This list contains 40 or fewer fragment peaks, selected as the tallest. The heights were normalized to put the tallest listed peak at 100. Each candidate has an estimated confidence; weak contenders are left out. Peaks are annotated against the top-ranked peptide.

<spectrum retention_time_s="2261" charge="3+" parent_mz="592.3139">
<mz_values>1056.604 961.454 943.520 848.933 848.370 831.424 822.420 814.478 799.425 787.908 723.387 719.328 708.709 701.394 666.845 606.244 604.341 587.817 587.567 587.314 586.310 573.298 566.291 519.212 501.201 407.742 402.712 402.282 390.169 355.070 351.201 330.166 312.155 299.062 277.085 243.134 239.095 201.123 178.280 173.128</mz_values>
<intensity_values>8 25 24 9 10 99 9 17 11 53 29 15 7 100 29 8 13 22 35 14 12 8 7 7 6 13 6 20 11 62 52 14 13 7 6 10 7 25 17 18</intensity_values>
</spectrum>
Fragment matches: 402.282 y(3); 604.341 y(5); 701.394 y(6); 351.201 y(6)++; 814.478 y(7); 407.742 y(7)++; 943.520 y(8); 1056.604 y(9); 666.845 y(11)++; 723.387 y(12)++; 787.908 y(13)++; 831.424 y(14)++; 201.123 b(2); 330.166 b(3); 719.328 b(6); 961.454 b(8); 587.314 y(5)-NH3; 799.425 y(14)-CH4SO++; 822.420 y(14)-H2O++; 312.155 b(3)-H2O; 173.128 a(2); 586.310 prec-H2O+++; 243.134 int. EI; 277.085 int. M(ox)E; 390.169 int. EIM(ox); 519.212 int. EIM(ox)E
Top hit: ISEIM(ox)EIELPSDVRK
Confidence in the match: confident, 99%
Chemical formula: C76H131N19O27S
Precursor mass error: +0.9 ppm
Share of listed intensity explained: 75%
From protein: Glycerol-3-phosphate dehydrogenase [NAD(P)+] (gpsA, P46919)
Measured neutral mass: 1773.920 Da
Order not fixed by the main ion series: M5-E6, S11-D12, V13-K15

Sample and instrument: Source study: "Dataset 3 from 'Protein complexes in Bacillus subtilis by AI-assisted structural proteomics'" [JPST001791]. The sample material stems from Bacillus subtilis subsp. subtilis str. 168. Experimental condition: strain: 168; material: cells, soluble proteome; treatment: in-cell crosslinking with DSSO; extract: crosslinked peptides enriched by cation exchange and size exclusion chromatography. The digest was prepared with trypsin. The spectra were recorded on Orbitrap Fusion Lumos.